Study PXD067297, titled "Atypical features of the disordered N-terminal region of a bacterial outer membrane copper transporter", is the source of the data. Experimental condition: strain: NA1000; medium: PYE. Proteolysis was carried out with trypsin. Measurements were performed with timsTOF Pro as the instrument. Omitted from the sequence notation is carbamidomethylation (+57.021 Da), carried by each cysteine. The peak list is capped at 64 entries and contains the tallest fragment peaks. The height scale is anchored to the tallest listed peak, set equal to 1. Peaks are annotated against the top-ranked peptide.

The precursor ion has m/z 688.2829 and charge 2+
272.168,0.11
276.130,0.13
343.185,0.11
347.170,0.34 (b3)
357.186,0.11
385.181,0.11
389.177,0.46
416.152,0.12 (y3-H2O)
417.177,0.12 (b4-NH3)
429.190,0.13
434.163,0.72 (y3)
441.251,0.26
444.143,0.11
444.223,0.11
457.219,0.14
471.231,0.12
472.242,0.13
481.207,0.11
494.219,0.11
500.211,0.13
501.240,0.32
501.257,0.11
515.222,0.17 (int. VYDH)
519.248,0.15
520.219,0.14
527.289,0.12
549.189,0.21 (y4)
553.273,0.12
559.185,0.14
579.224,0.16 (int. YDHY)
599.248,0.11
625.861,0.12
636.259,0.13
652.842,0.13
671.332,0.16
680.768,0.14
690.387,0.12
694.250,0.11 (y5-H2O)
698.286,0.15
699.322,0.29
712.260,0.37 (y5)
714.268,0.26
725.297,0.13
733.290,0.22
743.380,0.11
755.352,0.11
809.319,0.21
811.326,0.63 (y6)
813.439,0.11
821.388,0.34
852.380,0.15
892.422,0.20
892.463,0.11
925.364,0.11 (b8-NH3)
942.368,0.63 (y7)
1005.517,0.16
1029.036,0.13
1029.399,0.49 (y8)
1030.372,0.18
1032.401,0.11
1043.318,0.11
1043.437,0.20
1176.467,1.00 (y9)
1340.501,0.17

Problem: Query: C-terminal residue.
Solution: D (aspartate).

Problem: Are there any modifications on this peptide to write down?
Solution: None.

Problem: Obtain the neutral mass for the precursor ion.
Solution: (m/z − 1.00728) × 2 = 1374.551 Da.

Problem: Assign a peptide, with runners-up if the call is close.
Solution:
* AQFSMVYDHYD (prob. 99%)